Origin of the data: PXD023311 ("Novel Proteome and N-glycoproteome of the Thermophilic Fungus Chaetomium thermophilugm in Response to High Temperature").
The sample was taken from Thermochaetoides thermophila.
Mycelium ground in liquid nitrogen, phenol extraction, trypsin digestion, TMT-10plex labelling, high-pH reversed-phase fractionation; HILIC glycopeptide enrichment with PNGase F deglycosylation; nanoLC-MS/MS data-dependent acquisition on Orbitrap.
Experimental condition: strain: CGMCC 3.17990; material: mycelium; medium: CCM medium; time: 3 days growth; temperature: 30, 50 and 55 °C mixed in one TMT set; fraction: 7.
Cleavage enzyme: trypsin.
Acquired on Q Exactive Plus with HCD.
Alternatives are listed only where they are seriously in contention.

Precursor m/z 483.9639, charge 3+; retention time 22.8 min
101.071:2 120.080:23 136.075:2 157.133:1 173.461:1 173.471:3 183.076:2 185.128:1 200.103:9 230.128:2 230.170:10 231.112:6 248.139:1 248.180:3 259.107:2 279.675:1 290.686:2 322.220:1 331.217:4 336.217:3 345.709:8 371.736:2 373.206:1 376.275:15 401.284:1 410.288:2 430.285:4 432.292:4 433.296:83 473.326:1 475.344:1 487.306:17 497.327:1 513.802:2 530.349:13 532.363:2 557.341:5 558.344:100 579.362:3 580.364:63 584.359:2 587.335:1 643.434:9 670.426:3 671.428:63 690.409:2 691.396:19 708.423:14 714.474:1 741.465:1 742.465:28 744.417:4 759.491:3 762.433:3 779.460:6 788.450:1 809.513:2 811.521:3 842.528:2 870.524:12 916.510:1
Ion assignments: b4 (558.34); y2 (433.30); y3 (580.36); b5 (671.43); b6 (742.47); immonium F (120.08); y4-NH3 (691.40); b3 (487.31); y1 (376.28); y4 (708.42); a4 (530.35); b7 (870.52); intact tag (230.17); int(AQ) (200.10); a5 (643.43); y5 (779.46); b1 (331.22); b2 (430.29); y5-NH3 (762.43); y3(2+) (290.69); a7 (842.53); y4-H2O (690.41); immonium Q (101.07); int(AI-CO) (157.13); int(AI) (185.13); a6 (714.47)
Putative IDs: {"[TMT6plex]-TVGAIAQFGK[TMT6plex]": 0.99}
Chemical formula: C61[13C]8H114N14[15N]2O17 | Theoretical neutral mass: 1448.8757 Da | Precursor error: -4.0 ppm | Matched intensity: 86% | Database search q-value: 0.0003 | Species: Chaetomium thermophilum | Precursor neutral mass: 1448.870 Da